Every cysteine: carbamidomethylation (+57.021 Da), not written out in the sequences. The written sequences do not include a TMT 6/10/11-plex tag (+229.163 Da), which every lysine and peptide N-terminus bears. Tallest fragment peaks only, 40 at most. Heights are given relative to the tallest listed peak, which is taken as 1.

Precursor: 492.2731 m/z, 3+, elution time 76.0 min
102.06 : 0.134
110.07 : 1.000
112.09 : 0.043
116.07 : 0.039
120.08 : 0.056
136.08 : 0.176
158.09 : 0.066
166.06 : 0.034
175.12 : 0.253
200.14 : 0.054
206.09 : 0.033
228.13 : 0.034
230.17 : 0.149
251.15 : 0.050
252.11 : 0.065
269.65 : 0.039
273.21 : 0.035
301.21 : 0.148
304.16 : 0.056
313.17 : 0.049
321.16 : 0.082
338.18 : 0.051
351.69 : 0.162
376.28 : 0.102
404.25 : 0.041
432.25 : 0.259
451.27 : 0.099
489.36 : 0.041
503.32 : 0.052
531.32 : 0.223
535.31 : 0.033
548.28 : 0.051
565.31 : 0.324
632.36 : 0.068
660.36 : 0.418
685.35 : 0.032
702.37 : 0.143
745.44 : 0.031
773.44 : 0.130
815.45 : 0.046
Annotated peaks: 175.12 [y1+]; 338.18 [y2+]; 451.27 [y3+]; 565.31 [y4+]; 702.37 [y5+]; 351.69 [y5++]; 815.45 [y6+]; 301.21 [b1+]; 432.25 [b2+]; 531.32 [b3+]; 660.36 [b4+]; 773.44 [b5+]; 158.09 [y1-NH3+]; 321.16 [y2-NH3+]; 548.28 [y4-NH3+]; 685.35 [y5-NH3+]; 273.21 [a1+]; 404.25 [a2+]; 503.32 [a3+]; 632.36 [a4+]; 745.44 [a5+]; 200.14 [internal-NL-CO]; 228.13 [internal-NL]; 251.15 [internal-LH]; 252.11 [internal-HN]; 102.06 [imm. E]; 110.07 [imm. H]; 112.09 [imm. R-NH3]; 136.08 [imm. Y]; 230.17 [whole tag]
Peptide call: AMVELHNLYR
Estimated confidence: confident, 99%
Calculated mass: 1473.7965 Da
Precursor mass error: +0.7 ppm
Bond coverage: 9 of 9
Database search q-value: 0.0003
Order not fixed by the main ion series: none

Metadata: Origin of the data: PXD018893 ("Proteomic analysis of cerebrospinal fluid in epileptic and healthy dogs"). Species of origin: Canis lupus familiaris. Protein cleavage by trypsin. Which instrument? Q Exactive Plus.